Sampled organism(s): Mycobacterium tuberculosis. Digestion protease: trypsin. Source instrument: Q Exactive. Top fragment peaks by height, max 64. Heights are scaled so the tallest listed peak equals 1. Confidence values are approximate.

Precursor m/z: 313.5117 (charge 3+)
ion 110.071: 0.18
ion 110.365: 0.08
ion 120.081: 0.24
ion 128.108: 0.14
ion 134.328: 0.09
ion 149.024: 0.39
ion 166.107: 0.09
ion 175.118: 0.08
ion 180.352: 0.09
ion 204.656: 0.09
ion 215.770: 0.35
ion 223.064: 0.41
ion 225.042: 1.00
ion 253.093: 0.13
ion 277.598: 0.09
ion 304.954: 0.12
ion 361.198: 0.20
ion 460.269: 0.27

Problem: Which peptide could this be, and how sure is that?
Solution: ILDHVWR (confidence 90%)

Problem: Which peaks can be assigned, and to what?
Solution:
H immonium	110.071
y1	175.118
y2	361.198
y3	460.269

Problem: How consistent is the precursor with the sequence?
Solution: Since the calculated m/z is 313.5117, the error works out to -0.1 ppm.

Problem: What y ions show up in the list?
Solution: y1, y2 and y3.

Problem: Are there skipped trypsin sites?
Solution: None.

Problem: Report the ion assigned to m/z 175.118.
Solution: The ion at m/z 175.118 is y1, corresponding to the last residue (R), charge 1+.